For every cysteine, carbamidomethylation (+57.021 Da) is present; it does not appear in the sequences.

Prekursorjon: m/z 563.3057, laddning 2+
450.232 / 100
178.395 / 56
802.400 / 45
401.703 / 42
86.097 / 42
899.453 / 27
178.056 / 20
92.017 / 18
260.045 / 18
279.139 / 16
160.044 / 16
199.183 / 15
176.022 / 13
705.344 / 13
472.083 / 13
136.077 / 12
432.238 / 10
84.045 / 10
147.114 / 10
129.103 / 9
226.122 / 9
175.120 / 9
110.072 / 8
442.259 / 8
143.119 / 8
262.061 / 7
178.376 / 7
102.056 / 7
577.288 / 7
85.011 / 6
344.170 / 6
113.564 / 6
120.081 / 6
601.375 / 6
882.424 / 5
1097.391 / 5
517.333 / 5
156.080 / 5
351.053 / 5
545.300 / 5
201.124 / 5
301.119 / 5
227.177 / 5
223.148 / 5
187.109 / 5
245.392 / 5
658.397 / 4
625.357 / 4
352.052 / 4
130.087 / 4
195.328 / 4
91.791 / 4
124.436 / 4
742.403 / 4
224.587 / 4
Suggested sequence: LLPPQELCR (confidence 95%)
Modified residues: only the fixed ones; Elemental formula: C49H84N14O14S; Calculated mass: 1124.6012 Da; Precursor error: -3.9 ppm; Bond coverage: 5 of 8; From protein: Proactivator polypeptide-like 1 (PSAPL1, Q6NUJ1); Location: 241-249; Protein's organism: Homo sapiens; Neutral mass: 1124.597 Da
Labelled peaks: 84.05 [imm. E-H2O], 86.10 [imm. L/I], 102.06 [imm. E], 175.12 [y1], 199.18 [a2], 226.12 [internal-PQ], 227.18 [b2], 344.17 [y5-H2O^2], 401.70 [y6^2], 450.23 [y7^2], 577.29 [y4], 705.34 [y5], 802.40 [y6], 882.42 [y7-NH3], 899.45 [y7]

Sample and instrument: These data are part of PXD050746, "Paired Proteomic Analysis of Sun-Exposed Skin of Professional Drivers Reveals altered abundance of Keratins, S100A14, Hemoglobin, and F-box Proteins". Material from Homo sapiens was analysed. Recorded for this sample: material: facial skin (microdermabrasion sample). Proteins were subjected to digestion with trypsin. Spectra from Orbitrap Fusion Lumos, fragmentation method HCD.